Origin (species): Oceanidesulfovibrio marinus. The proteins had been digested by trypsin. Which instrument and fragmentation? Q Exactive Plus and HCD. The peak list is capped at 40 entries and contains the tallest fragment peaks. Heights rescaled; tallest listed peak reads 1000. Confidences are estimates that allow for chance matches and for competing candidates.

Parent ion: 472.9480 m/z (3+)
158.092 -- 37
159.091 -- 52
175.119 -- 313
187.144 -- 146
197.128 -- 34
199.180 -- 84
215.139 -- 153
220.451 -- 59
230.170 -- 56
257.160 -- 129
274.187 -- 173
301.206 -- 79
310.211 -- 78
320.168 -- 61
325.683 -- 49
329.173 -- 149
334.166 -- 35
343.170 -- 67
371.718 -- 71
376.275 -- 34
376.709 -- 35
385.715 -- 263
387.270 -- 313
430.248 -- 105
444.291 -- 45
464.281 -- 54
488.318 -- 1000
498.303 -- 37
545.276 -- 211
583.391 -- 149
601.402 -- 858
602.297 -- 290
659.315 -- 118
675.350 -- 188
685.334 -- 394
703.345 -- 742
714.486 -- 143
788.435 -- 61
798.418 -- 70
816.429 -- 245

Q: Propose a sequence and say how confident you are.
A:
* (+229.16)-AEDGTILTLVR: 0.99

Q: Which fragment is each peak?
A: 175.119 -> y1, 274.187 -> y2, 387.270 -> y3, 488.318 -> y4, 601.402 -> y5, 714.486 -> y6, 301.206 -> b1, 430.248 -> b2, 545.276 -> b3, 602.297 -> b4, 703.345 -> b5, 816.429 -> b6, 158.092 -> y1-NH3, 257.160 -> y2-NH3, 583.391 -> y5-H2O, 685.334 -> b5-H2O, 798.418 -> b6-H2O, 675.350 -> a5, 788.435 -> a6, 187.144 -> internal TI-CO, 197.128 -> internal TI-H2O, 215.139 -> internal TI, 230.170 -> tag ion